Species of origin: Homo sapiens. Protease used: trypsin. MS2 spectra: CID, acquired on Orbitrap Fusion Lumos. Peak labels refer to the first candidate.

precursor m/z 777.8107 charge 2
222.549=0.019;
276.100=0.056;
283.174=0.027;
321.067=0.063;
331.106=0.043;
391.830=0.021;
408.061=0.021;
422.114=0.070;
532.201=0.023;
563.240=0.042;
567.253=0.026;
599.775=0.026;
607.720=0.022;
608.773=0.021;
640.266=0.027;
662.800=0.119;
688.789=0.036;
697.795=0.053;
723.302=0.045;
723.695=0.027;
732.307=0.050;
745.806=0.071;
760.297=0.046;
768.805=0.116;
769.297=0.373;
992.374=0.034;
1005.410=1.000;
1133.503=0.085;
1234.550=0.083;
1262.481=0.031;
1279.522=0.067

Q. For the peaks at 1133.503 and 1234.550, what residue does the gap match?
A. The peaks are 101.047 apart, matching threonine (T) with residue mass 101.048.

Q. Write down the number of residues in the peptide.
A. It has 12 residues.

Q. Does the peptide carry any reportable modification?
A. Yes. Reportable: carbamidomethylation on C1, carbamidomethylation on C2 and carbamidomethylation on C12.

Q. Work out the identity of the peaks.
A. 1005.410 -> y(8); 769.297 -> precursor-17^2; 768.805 -> precursor-18^2; 1133.503 -> y(9); 1234.550 -> y(10); 422.114 -> b(3); 1279.522 -> b(10); 321.067 -> b(2); 276.100 -> y(2); 697.795 -> y(11)^2; 563.240 -> y(4); 688.789 -> b(11)^2; 992.374 -> b(8); 1262.481 -> b(10)-17; 640.266 -> b(10)^2; 567.253 -> y(9)^2; 532.201 -> b(4)-18; 608.773 -> y(10)-18^2

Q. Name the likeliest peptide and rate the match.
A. C(cam)C(cam)TKPESERMPC(cam), 0.99